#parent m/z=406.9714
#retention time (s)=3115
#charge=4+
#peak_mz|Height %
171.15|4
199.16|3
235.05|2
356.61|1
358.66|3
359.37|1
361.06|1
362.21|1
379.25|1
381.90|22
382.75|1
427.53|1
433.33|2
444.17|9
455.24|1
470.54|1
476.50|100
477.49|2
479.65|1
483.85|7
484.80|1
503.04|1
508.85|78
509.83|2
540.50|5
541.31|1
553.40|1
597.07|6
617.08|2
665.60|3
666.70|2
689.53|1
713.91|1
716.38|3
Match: TPPHIILHYC[+57.0215]VFK
Estimated probability: 99%
Could also be: none found
Modified residues: carbamidomethylation on C10
Matched intensity: 80%
Backbone bonds with an ion: 7 of 12
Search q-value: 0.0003
Precursor neutral mass: 1623.856 Da
Annotation: a(2) 171.15, b(2) 199.16, y(10)^3+ 444.17, y(11)^3+ 476.50, y(7)^2+ 483.85, y(12)^3+ 508.85, y(8)^2+ 540.50, y(9)^2+ 597.07, y(10)^2+ 665.60, y(5) 716.38

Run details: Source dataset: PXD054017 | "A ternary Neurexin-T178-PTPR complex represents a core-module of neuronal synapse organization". Species in the dataset: Mus musculus and Rattus norvegicus. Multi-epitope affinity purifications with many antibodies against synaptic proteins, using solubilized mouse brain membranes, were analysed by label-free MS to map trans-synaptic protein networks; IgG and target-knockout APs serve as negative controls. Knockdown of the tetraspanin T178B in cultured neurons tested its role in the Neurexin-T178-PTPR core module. The sample: material: brain membrane fraction; treatment: affinity purification with anti-TAFA2; method: Orbitrap Elite, CID top10. The protease used was trypsin. Ions fragmented via CID. The fragment scans are low resolution (about ±0.5 m/z).